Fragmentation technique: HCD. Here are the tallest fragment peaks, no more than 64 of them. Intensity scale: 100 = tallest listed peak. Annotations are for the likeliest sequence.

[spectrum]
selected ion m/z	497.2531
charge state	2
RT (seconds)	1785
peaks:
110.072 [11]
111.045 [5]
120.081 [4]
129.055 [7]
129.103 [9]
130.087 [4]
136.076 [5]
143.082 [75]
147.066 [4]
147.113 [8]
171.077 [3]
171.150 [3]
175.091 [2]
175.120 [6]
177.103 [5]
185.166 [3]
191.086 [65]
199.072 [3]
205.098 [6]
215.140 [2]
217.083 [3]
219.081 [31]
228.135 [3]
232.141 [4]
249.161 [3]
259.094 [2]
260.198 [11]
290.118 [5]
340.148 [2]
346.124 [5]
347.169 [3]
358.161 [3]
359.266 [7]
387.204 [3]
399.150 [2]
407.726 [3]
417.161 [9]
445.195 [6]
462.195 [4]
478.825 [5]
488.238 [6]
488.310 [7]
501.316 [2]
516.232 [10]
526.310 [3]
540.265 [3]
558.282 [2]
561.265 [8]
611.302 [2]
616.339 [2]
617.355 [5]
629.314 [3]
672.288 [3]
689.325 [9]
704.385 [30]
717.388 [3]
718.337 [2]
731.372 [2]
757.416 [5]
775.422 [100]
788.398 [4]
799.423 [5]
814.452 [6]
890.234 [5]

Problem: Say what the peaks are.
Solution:
| m/z | ion |
|---|---|
| 147.113 | y1 +K |
| 260.198 | y2 +L |
| 359.266 | y3 +V |
| 488.310 | y4 +E |
| 617.355 | y5 +E |
| 704.385 | y6 +S |
| 775.422 | y7 +A |
| 219.081 | b2 +SM |
| 290.118 | b3 +A |
| 129.103 | y1-H2O |
| 130.087 | y1-NH3 |
| 757.416 | y7-H2O |
| 191.086 | a2 |
| 199.072 | int(SE-H2O) |
| 217.083 | int(SE) |
| 259.094 | int(EE) |
| 346.124 | int(SEE) |
| 358.161 | int(EEV) |
| 417.161 | int(ASEE) |
| 445.195 | int(SEEV) |

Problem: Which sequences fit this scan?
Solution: SMASEEVLK
P(correct): 0.99

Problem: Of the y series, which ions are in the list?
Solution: y1, y2, y3, y4, y5, y6 and y7.

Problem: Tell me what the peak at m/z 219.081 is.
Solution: At m/z 219.081: b2, corresponding to the first 2 residues (SM), charge 1+.

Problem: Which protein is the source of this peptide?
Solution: Nuclear pore complex protein Nup50 (NUP50, Q9UKX7), residues 28 to 36.

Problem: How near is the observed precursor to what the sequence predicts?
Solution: Calculated m/z 497.2497 implies an error of +6.8 ppm.